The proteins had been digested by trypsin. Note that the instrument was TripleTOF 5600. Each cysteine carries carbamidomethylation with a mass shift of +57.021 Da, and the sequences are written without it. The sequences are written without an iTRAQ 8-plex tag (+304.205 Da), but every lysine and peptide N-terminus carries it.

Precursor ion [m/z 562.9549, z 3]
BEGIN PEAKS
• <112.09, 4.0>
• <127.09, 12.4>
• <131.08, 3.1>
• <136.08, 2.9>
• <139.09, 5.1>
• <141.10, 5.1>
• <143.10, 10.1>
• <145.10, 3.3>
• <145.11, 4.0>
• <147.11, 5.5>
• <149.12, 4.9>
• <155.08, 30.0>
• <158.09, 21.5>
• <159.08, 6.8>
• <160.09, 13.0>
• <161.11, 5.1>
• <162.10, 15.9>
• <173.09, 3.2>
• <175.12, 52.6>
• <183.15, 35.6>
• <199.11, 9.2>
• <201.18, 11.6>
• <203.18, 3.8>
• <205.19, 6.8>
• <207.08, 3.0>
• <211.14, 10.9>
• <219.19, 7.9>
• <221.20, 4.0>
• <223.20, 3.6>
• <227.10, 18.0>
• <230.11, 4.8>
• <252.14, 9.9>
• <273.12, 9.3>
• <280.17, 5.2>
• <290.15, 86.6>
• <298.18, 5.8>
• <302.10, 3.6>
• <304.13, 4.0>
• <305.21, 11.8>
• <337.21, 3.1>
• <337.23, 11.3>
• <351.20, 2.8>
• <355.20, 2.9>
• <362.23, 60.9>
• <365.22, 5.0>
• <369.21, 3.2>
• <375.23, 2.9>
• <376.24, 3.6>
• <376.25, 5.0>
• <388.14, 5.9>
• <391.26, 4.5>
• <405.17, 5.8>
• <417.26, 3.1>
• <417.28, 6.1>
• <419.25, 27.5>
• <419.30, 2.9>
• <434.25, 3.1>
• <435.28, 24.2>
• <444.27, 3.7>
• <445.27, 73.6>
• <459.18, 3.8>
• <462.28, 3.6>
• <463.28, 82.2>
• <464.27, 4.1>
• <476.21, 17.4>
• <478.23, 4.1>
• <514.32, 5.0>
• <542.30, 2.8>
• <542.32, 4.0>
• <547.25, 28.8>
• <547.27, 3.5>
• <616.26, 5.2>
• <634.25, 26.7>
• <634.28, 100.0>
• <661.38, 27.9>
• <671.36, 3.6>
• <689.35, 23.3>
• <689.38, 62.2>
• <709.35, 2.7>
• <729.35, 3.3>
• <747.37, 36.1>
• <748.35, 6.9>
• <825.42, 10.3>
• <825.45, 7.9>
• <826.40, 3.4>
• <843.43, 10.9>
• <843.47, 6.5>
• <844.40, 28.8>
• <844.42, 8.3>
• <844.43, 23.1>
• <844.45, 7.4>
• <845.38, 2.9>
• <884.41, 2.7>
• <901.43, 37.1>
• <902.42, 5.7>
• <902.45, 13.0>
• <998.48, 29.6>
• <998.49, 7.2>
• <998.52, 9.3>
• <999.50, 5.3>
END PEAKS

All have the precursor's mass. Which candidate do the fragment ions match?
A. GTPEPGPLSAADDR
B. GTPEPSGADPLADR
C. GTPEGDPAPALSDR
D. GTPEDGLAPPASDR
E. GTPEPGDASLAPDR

The answer is A. Ion matches (b and y): 14 for A, 7 for B, 6 for C, 6 for D and 9 for E.

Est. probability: 0.99
Peak identities:
ion	m/z
imm R-NH3	112.09
int. PG-CO	127.09
int. SA-CO	131.08
int. PG	155.08
int. SA	159.08
y1+	175.12
int. PL-CO	183.15
int. TP	199.11
int. PL	211.14
int. PE	227.10
int. SAA	230.11
int. PGP	252.14
y2-NH3+	273.12
int. PLS-H2O	280.17
y2+	290.15
int. PLS	298.18
int. ADD	302.10
tag ion	305.21
b1+	362.23
int. PGPL	365.22
int. PLSA	369.21
y3-NH3+	388.14
y3+	405.17
a2+	435.28
b2-H2O+	445.27
y4-NH3+	459.18
b2+	463.28
y4+	476.21
int. PEPGP	478.23
b3-H2O+	542.32
y5+	547.25
y6-H2O+	616.26
y6+	634.28
a4+	661.38
b4-H2O+	671.36
b4+	689.38
y7-H2O+	729.35
y7+	747.37
b6-H2O+	825.45
y8-H2O+	826.40
b6+	843.47
y8+	844.42
y9-NH3+	884.41
y9+	901.43
y10+	998.49